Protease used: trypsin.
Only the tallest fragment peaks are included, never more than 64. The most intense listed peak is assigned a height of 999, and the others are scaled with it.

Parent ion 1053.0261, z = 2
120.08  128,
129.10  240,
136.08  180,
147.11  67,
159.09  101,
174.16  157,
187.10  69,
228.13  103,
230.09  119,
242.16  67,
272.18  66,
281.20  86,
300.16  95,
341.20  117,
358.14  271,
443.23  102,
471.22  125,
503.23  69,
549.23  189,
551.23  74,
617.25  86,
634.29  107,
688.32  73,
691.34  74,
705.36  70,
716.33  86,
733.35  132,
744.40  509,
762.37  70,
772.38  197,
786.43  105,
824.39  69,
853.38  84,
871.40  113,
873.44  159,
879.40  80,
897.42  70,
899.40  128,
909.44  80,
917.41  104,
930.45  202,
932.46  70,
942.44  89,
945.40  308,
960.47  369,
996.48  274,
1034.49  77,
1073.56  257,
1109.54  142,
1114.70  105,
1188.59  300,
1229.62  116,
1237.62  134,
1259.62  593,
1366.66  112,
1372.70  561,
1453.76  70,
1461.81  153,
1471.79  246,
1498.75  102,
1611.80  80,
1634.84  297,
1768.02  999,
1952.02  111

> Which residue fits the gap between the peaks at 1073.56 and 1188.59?
The match is aspartate (D): gap 115.03, residue mass 115.03.

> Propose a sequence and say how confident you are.
1. NDAGIYVIADLSEPSASINR, 0.99

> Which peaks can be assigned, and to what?
- 744.40: y7
- 873.44: y8
- 960.47: y9
- 1073.56: y10
- 1188.59: y11
- 1259.62: y12
- 1372.70: y13
- 1471.79: y14
- 1634.84: y15
- 358.14: b4
- 471.22: b5
- 634.29: b6
- 733.35: b7
- 1453.76: y14-H2O
- 617.25: b6-NH3
- 716.33: b7-NH3
- 705.36: a7
- 228.13: int(IN)
- 136.08: imm(Y)

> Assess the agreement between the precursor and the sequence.
Computed m/z 1053.0291, giving -2.9 ppm error.